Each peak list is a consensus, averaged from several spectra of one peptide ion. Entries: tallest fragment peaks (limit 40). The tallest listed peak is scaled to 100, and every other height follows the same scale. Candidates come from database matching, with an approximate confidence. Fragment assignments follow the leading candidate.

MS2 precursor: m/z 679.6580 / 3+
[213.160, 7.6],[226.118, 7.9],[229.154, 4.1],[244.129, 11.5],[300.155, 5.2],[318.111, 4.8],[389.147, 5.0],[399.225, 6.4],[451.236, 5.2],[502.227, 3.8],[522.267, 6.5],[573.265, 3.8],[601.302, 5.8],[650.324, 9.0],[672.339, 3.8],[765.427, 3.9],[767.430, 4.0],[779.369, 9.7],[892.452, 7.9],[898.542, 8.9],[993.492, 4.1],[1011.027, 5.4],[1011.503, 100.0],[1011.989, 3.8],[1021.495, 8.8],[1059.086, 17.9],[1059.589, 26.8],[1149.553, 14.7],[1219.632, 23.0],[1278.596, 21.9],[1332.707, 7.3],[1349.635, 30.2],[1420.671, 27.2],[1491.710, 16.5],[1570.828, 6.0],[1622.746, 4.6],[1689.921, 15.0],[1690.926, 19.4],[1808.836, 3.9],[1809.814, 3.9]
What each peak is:
- y3++, 226.118
- y4, 522.267
- y5, 650.324
- y6, 779.369
- y7, 892.452
- y8, 1021.495
- y9, 1149.553
- y10, 1278.596
- y11, 1349.635
- y12, 1420.671
- y13, 1491.710
- b2, 213.160
- b4, 399.225
- internal-LAD, 300.155
Best hit: VLADM[Oxidation]AAAEQELEQAFER (0.99)
Mods: oxidation on M5
Formula: C86H137N23O32S
Calculated monoisotopic mass: 2035.9521 Da
Explained intensity: 37%
Bond coverage: 13 of 17
Source protein: ATP-binding protein Uup (uup, P43672)
Position in protein: 607-624
Order taken from the database: V1-L2, A3-D4, F16-R18

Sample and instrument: The sample analysed here came from Escherichia coli. Acquired with HCD fragmentation.